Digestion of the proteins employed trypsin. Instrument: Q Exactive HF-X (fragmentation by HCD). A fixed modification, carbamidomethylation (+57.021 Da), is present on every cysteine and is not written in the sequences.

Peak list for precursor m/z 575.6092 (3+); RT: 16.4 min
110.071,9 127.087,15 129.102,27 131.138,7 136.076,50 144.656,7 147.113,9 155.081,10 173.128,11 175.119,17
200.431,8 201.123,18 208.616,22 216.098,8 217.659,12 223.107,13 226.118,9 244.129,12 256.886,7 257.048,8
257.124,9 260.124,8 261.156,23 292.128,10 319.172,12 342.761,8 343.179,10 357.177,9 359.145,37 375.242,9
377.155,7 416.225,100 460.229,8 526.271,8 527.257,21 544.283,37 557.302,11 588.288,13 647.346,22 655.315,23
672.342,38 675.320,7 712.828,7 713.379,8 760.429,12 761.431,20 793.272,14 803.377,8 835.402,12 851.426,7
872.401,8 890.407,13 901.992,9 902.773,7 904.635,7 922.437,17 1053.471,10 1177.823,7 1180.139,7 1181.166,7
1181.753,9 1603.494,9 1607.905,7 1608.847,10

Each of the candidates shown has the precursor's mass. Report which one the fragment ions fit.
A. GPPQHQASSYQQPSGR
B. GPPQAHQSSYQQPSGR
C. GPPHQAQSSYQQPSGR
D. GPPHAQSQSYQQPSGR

Answer: D, GPPHAQSQSYQQPSGR.

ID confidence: 99%
Labelled peaks:
ion	m/z
y1	175.12
y3	319.17
y4	416.23
y4++	208.62
y5	544.28
y6	672.34
y7	835.40
y8	922.44
b2	155.08
b5	460.23
b6	588.29
b7	675.32
b8	803.38
b9	890.41
b10	1053.47
y5-H2O	526.27
y5-NH3	527.26
y6-NH3	655.32
b9-H2O	872.40
a2	127.09
internal QS	216.10
internal QP	226.12
internal QQ	257.12
internal YQ	292.13
immonium H	110.07
immonium Y	136.08